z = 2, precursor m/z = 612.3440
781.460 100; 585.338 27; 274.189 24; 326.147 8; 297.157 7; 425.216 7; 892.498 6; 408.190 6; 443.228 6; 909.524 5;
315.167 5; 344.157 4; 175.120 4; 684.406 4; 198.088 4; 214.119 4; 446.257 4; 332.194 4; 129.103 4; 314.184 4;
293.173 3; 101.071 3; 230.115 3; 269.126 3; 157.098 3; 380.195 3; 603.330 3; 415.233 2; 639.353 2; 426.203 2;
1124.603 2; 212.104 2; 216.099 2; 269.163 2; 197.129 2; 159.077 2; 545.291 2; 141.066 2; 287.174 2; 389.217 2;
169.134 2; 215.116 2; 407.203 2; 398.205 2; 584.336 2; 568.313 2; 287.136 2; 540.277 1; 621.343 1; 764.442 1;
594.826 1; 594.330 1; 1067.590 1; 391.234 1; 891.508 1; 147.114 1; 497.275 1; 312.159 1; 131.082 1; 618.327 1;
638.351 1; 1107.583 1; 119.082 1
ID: VGGTQPVPVDVR
Probability: 99%
Modifications: none | Intensity explained: 84% | Protein's organism: Acididesulfobacillus acetoxydans | Order not fixed by the main ion series: P8-V9
Assigned peaks: 175.120: y1 | 274.189: y2 | 389.217: y3 | 585.338: y5 | 684.406: y6 | 781.460: y7 | 391.234: y7++ | 909.524: y8 | 1067.590: y10 | 1124.603: y11 | 157.098: b2 | 214.119: b3 | 315.167: b4 | 443.228: b5 | 540.277: b6 | 639.353: b7 | 568.313: y5-NH3 | 891.508: y8-H2O | 892.498: y8-NH3 | 446.257: y8-H2O++ | 497.275: y9-NH3++ | 1107.583: y11-NH3 | 297.157: b4-H2O | 425.216: b5-H2O | 426.203: b5-NH3 | 621.343: b7-H2O | 129.103: a2 | 287.174: a4 | 415.233: a5 | 131.082: internal GT-CO | 141.066: internal GT-H2O | 159.077: internal GT | 169.134: internal PV-CO | 197.129: internal PV | 198.088: internal GGT-H2O | 212.104: internal TQ-H2O | 216.099: internal GGT | 230.115: internal TQ | 269.126: internal GTQ-H2O | 287.136: internal GTQ | 312.159: internal PVD | 344.157: internal GGTQ | 101.071: imm Q

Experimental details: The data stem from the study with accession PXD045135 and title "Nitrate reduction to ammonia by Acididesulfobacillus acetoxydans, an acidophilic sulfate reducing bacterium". Sampled organism(s): Acididesulfobacillus acetoxydans. Sample conditions: strain: DSM 29876; material: cells; medium: anoxic basal medium with glycerol and yeast extract; time: mid-exponential phase; treatment: nitrate as electron acceptor (20 mM nitrate). Digest: trypsin. Fragmentation by HCD; spectra measured on Orbitrap Exploris 480.